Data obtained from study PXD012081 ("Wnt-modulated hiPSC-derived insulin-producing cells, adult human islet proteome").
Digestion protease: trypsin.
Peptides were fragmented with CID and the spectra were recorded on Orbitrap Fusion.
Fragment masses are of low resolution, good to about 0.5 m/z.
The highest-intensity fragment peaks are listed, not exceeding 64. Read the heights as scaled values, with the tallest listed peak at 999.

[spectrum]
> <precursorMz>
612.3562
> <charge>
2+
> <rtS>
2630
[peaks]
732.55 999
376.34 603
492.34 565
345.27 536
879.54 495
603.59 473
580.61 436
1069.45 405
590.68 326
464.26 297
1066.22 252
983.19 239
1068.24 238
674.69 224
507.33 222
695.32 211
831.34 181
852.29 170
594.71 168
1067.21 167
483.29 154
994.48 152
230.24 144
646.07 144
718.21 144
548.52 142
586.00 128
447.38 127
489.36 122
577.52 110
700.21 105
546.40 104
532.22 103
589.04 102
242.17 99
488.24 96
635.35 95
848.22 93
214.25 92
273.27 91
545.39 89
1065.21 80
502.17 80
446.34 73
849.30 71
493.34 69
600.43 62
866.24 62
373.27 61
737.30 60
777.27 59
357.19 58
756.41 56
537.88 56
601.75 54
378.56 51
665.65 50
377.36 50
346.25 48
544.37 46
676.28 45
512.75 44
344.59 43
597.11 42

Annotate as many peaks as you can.
y1 (376.34); y2 (447.38); y3 (548.52); y4 (635.35); y5 (732.55); y6 (879.54); b1 (345.27); b2 (492.34); b4 (676.28); a2 (464.26); p-H2O²⁺ (603.59); y1 iso1 (377.36); b2 iso1 (493.34)

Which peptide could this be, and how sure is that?
1. (tmt)-DFPSTAK(tmt) [99%]

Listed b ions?
b1, b2 and b4.

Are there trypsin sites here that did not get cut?
No site was missed.